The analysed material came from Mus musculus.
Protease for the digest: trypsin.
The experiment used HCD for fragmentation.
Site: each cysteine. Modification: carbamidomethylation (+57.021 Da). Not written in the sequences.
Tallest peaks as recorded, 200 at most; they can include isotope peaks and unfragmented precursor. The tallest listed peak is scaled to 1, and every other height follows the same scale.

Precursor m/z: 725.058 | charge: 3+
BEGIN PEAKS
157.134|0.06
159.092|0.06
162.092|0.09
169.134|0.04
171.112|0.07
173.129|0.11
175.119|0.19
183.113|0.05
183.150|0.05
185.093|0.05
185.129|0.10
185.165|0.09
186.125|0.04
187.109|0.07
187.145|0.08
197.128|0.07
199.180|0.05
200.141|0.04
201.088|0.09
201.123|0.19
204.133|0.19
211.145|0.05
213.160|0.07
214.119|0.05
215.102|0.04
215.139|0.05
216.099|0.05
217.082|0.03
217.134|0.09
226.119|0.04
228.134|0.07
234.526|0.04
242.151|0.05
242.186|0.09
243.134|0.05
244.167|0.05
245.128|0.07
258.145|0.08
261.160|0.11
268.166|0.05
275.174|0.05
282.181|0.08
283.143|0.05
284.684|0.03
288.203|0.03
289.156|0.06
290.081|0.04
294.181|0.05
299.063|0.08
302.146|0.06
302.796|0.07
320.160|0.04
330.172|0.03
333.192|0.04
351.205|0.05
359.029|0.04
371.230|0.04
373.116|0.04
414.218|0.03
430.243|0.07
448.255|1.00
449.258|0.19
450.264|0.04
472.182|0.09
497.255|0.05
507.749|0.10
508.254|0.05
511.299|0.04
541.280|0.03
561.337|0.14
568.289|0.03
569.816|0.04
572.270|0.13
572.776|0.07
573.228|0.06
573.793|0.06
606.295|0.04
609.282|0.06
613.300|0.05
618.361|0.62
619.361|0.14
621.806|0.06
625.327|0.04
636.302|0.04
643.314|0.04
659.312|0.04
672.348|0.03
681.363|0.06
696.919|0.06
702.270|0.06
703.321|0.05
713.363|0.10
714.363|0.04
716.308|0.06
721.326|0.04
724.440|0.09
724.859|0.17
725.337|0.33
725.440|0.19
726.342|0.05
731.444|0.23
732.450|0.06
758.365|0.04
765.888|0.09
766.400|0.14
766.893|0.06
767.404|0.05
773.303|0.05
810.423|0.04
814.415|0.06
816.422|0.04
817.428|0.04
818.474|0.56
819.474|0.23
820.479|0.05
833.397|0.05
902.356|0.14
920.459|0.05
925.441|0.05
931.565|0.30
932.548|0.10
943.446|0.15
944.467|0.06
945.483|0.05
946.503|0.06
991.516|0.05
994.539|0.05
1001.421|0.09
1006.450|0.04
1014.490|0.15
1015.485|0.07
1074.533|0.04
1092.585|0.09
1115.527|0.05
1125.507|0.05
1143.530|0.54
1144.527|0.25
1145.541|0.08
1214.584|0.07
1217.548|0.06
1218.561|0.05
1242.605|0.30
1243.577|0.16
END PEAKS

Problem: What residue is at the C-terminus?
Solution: Lysine [K].

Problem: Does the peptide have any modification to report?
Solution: No modifications to list.

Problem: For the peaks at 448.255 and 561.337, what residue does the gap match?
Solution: A residue mass of 113.084, that of leucine or isoleucine (L/I), matches the observed gap of 113.082.

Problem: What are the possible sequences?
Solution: KIPCDVTEAEVISLGLPFGK (secure, 99%)

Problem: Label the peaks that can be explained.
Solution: 204.13 y2, 351.21 y3, 448.26 y4, 561.34 y5, 618.36 y6, 731.44 y7, 818.47 y8, 931.57 y9, 242.19 b2, 713.36 b6, 814.42 b7, 943.45 b8, 1014.49 b9, 507.75 b9++, 1143.53 b10, 572.27 b10++, 1242.61 b11, 621.81 b11++, 186.13 y2-H2O, 187.11 y2-NH3, 333.19 y3-H2O, 430.24 y4-H2O, 925.44 b8-H2O, 171.11 int. LG, 173.13 int. VT-CO, 183.11 int. VT-H2O, 183.15 int. IP-CO, 185.17 int. VI-CO, 201.09 int. EA, 201.12 int. VT, 211.15 int. IP, 213.16 int. VI, 215.10 int. DV, 217.13 int. PF-CO, 245.13 int. PF, 258.15 int. SLG, 268.17 int. GLP, 371.23 int. ISLG, 373.12 int. PCD, 472.18 int. PCDV, 449.26 y4 isotope, 450.26 y4 2nd isotope, 508.25 b9++ isotope, 572.78 b10++ isotope, 619.36 y6 isotope, 714.36 b6 isotope, 732.45 y7 isotope, 819.47 y8 isotope, 820.48 y8 2nd isotope, 1015.49 b9 isotope, 1144.53 b10 isotope

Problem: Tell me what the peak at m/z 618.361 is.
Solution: The ion y6 gives the peak at m/z 618.361; it corresponds to the last 6 residues (GLPFGK), charge 1+.

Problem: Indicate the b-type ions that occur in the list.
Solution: b2, b6, b7, b8, b9, b10 and b11.

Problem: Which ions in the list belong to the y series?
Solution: y2, y3, y4, y5, y6, y7, y8 and y9.

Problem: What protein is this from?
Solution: Polypyrimidine tract-binding protein 3 (Ptbp3, Q8BHD7), residues 36 to 55.